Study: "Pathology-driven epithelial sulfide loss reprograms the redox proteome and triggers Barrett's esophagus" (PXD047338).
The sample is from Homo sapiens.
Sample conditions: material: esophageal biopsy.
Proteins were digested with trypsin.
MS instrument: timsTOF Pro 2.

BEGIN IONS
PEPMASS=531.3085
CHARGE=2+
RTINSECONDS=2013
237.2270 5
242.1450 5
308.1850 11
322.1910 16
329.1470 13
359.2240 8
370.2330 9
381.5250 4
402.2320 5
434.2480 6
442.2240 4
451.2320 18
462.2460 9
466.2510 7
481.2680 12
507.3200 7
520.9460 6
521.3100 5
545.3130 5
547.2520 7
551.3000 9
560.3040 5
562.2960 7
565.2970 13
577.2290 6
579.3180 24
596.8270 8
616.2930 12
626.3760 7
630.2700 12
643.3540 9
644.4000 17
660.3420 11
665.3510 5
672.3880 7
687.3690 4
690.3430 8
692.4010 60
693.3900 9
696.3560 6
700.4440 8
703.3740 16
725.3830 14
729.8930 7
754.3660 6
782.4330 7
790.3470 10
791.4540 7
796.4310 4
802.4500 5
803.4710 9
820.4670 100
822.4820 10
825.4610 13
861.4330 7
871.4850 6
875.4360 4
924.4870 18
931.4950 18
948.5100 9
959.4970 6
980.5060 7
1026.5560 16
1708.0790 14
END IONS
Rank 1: LQQLKEFR
Probability correct: 99%
Alternative assignments: none
Elemental formula: C48H80N14O13
Calculated mass: 1060.6029 Da
Intensity explained: 38%
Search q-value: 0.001
Measured neutral mass: 1060.602 Da
Order taken from the database: F7-R8
What each peak is:
242.1450	b2+
322.1910	y2+
402.2320	y6-NH3++
451.2320	y3+
466.2510	y7-NH3++
562.2960	y4-NH3+
579.3180	y4+
692.4010	y5+
802.4500	y6-H2O+
820.4670	y6+
931.4950	y7-NH3+
948.5100	y7+